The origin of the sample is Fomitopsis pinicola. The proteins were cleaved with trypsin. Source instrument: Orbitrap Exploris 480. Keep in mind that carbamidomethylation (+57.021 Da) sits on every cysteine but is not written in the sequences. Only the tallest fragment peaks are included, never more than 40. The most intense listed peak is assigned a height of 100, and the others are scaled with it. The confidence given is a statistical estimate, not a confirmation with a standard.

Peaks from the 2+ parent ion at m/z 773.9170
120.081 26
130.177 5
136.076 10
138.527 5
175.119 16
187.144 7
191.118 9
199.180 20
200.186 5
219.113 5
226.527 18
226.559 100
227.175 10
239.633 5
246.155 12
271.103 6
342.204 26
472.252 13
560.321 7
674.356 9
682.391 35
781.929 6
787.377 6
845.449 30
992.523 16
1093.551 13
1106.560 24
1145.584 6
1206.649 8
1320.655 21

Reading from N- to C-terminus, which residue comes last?
Arginine (R)

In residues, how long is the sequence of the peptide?
Length: 13 residues.

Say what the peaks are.
y1 +R = 175.12, y2 +A = 246.16, y4 +PE = 472.25, y6 +PI = 682.39, y7 +Y = 845.45, y8 +F = 992.52, y9 +N = 1106.56, y11 +DV = 1320.66, b2 +II = 227.18, b3 +D = 342.20, a2 = 199.18, immonium F = 120.08, immonium Y = 136.08, a2 M+1 = 200.19

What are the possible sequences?
IIDVNFYPIPEAR
Confidence in the match: secure